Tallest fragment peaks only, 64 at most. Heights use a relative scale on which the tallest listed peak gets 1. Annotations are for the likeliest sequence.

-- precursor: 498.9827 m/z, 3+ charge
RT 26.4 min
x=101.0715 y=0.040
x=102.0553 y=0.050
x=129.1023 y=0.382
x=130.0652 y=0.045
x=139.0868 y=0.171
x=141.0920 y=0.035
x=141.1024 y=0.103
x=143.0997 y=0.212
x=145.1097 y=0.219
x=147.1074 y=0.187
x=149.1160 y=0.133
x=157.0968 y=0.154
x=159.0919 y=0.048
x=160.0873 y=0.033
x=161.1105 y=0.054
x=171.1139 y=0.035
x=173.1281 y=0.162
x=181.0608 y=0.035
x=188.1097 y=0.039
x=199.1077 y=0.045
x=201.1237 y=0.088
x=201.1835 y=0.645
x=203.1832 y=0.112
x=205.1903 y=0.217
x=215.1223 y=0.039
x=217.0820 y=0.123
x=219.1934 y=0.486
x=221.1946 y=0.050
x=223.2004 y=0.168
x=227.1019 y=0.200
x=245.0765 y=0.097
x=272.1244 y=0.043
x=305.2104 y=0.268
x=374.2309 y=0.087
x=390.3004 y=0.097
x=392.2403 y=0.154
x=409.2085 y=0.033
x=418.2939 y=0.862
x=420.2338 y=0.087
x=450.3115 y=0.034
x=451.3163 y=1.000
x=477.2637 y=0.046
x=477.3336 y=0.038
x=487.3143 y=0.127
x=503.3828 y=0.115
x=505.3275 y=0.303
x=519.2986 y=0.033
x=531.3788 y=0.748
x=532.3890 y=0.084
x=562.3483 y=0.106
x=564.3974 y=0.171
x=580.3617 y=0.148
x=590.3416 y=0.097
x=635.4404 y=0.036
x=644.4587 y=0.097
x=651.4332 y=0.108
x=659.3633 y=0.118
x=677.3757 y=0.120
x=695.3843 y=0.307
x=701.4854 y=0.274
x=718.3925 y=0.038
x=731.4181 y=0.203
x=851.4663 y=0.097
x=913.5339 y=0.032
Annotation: 451.32 y1, 580.36 y2, 695.38 y3, 851.47 y5, 418.29 b1, 531.38 b2, 644.46 b3, 701.49 b4, 562.35 y2-H2O, 677.38 y3-H2O, 390.30 a1, 503.38 a2, 272.12 internal GVD, 102.06 E immonium, 305.21 cleaved tag
Best match: [iTRAQ8plex]-LLIGVDEK[iTRAQ8plex] (secure, 99%)
Mods: an iTRAQ 8-plex tag on the N-terminus and an iTRAQ 8-plex tag on K8
Monoisotopic mass: 1493.9279 Da
Error: -1.1 ppm
Bonds covered: 7 of 7
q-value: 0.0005
Source protein: ATP-citrate synthase (A0A3Q1GYE6)
Location: 152-159
Taxon: Acanthochromis polyacanthus
Measured neutral mass: 1493.926 Da

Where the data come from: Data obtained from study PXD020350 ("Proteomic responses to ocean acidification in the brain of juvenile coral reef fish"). This one is from Acanthochromis polyacanthus. Sample conditions: material: whole brain; time: juvenile, 5 weeks old; extract: protein, tryptic peptides, SCX fractionated; mixed channels: control and elevated CO2 (short-term, long-term, inter-generational) for sensitive and tolerant parental phenotypes. Proteins were subjected to digestion with trypsin. Measured on Q Exactive HF.